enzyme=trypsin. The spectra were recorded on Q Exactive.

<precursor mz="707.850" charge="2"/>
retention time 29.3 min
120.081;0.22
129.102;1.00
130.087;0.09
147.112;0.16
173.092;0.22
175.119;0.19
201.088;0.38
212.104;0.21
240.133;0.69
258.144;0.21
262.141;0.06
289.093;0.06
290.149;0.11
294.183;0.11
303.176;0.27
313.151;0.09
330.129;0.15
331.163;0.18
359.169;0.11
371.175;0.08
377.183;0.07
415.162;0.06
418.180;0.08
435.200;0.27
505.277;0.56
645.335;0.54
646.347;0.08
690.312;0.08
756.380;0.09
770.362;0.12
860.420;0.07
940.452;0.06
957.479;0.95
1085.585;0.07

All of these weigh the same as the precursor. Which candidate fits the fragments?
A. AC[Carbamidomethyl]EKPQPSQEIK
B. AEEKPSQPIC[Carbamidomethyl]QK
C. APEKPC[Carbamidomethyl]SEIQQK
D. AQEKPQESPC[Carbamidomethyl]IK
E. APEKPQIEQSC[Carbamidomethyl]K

Candidate B. The b and y ion matches total 1 for A, 9 for B, 2 for C, 1 for D and 1 for E.

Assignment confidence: 99%
Peak identities: y1 +K 147.11, y3 +C[Carbamidomethyl]Q 435.20, y5 +PI 645.34, y7 +SQ 860.42, y8 +P 957.48, y9 +K 1085.59, b2 +AE 201.09, b3 +E 330.13, b7 770.36, y1-H2O 129.10, y1-NH3 130.09, y2-NH3 258.14, y3-NH3 418.18, y8-NH3 940.45, a2 173.09, internal C[Carbamidomethyl]Q 289.09, internal PSQ 313.15, internal PIC[Carbamidomethyl] 371.18